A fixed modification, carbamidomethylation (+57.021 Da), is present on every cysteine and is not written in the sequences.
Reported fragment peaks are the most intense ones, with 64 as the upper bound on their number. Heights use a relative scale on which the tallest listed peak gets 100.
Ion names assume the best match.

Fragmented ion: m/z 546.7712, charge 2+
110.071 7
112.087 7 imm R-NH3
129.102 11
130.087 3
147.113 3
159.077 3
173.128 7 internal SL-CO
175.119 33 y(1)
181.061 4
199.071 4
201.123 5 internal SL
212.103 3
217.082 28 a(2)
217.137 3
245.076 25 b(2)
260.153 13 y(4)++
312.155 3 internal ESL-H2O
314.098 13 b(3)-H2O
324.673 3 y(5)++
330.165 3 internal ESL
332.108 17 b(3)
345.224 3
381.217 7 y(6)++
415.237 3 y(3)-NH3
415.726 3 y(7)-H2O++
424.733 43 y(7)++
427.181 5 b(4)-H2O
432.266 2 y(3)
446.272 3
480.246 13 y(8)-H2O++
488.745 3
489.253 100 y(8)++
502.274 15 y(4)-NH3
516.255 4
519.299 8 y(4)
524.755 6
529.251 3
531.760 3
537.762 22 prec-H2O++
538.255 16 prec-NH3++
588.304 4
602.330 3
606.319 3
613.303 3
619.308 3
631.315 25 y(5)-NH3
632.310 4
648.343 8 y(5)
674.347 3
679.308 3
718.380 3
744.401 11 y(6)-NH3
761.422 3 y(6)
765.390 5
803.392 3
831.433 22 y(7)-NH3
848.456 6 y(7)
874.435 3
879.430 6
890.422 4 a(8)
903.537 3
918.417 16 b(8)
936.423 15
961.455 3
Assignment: DESLESTRR
Conf.: very likely, 90%
Runners-up: n/a
PTMs: none
Formula: C42H73N15O19
Precursor error: +6.5 ppm
Bonds covered: 7 of 8
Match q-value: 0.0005
Precursor neutral mass: 1091.528 Da
Residues whose order the peaks leave open: T7-R8

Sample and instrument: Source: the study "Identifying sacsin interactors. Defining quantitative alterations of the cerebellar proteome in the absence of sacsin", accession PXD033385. The study's record names Homo sapiens and Mus musculus. The sample: strain: C57BL/6; material: cerebellum; genotype: Sacs knockout; extract: whole tissue lysate (8 M urea); method: Orbitrap Exploris 480. The proteins underwent trypsin digestion. Precursors were fragmented using HCD.